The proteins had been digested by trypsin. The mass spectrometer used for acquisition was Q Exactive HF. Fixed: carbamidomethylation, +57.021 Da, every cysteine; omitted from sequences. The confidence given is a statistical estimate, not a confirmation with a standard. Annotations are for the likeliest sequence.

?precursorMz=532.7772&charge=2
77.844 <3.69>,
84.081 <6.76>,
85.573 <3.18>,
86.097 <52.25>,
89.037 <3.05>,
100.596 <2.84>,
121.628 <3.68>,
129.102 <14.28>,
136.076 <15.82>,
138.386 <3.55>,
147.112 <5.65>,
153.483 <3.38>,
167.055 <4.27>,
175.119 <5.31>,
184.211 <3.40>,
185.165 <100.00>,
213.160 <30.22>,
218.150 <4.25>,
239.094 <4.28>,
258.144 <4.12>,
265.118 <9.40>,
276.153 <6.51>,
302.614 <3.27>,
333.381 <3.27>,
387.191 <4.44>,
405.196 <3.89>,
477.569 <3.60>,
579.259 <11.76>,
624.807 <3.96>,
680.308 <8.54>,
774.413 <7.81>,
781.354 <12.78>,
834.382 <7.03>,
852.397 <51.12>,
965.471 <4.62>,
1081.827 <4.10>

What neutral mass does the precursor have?
It is 1063.540 Da, since (m/z − 1.00728) × 2 gives that value.

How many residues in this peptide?
Peptide length = 10 residues.

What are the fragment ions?
y1+ +K (147.112) | y2+ +E (276.153) | y3+ +E (405.196) | y5+ +SS (579.259) | y6+ +T (680.308) | y7+ +T (781.354) | y8+ +A (852.397) | y9+ +I (965.471) | b2+ +VI (213.160) | y1-H2O+ (129.102) | y2-H2O+ (258.144) | y8-H2O+ (834.382) | a2+ (185.165) | immonium K-NH3 (84.081) | immonium L/I (86.097)

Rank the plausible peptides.
VIATTSSEEK (confident)